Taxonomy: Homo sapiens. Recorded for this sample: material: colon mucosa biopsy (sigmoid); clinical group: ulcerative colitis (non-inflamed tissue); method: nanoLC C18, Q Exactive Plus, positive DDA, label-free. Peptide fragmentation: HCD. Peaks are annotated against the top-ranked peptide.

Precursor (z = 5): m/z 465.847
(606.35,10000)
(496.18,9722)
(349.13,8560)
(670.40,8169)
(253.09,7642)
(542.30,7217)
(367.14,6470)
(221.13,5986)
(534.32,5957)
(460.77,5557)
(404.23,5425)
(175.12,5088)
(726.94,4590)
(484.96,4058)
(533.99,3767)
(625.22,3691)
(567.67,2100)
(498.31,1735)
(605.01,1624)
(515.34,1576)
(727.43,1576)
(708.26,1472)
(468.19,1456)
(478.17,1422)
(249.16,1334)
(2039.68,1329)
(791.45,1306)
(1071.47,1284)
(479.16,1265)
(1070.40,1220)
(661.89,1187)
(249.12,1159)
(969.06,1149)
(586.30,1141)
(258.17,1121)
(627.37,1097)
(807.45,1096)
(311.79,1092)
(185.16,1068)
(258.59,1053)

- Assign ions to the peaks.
  175.12 y1 +R, 515.34 y4 +IAR, 258.17 y4 2+, 807.45 y6 +YE, 404.23 y6 2+, 460.77 y7 2+ +L, 542.30 y8 2+ +Y, 606.35 y9 2+ +K, 670.40 y10 2+ +K, 726.94 y11 2+ +L, 484.96 y11 3+, 533.99 y12 3+ +F, 567.67 y13 3+ +T, 253.09 b2 +HD, 367.14 b3 +N, 496.18 b4 +E, 625.22 b5 +E, 498.31 y4-NH3, 661.89 y10-NH3 2+, 349.13 b3-H2O, 478.17 b4-H2O, 708.26 b6-H2O, 468.19 a4, 221.13 int TF-CO, 249.12 int TF, 534.32 y12 3+ M+1

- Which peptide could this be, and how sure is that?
  - HDNEETFLKKYLYEIARR (0.99)

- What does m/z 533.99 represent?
  The peak at m/z 533.99 is y12 3+: the last 12 residues (FLKKYLYEIARR), charge 3+.

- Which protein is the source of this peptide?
  Albumin (ALB, P02768), residues 152 to 169.

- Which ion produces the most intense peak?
  You are looking at y9 2+ at m/z 606.35, which corresponds to the last 9 residues (KYLYEIARR), charge 2+.

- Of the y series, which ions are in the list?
  y1, y4, y6, y7, y8, y9, y10, y11, y12 and y13.